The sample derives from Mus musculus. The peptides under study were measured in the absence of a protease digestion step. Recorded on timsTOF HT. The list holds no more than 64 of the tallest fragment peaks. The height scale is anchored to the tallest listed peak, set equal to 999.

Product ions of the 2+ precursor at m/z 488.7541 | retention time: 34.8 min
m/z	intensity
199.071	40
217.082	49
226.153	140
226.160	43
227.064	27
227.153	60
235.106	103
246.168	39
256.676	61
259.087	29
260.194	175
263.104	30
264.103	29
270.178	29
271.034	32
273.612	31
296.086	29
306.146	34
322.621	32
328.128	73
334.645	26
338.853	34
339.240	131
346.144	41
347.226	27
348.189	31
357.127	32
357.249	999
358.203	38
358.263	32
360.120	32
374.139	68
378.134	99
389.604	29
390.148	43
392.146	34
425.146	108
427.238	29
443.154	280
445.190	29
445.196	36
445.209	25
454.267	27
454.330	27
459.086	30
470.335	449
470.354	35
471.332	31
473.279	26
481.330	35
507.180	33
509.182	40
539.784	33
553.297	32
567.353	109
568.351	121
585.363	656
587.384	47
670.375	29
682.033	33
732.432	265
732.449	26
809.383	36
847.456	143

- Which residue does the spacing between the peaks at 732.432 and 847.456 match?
  It works out to 115.024, which fits aspartate (D) (residue mass 115.027).

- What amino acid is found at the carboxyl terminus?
  L/I, that is, leucine or isoleucine.

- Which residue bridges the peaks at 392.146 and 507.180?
  The spacing of 115.034 matches aspartate (D), whose residue mass is 115.027.

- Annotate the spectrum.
  260.194 y2; 357.249 y3; 470.335 y4; 585.363 y5; 732.432 y6; 847.456 y7; 392.146 b3; 507.180 b4; 339.240 y3-H2O; 227.153 y4-NH3(2+); 567.353 y5-H2O; 358.203 y6-NH3(2+); 227.064 b2-H2O; 374.139 b3-H2O; 217.082 a2; 263.104 int DF; 378.134 int DFD; 454.267 int DLPK

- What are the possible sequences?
  1) EDFDLPKL | 99%

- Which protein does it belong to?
  TOG array regulator of axonemal microtubules protein 1 (Togaram1, Q6A070), residues 503 to 510.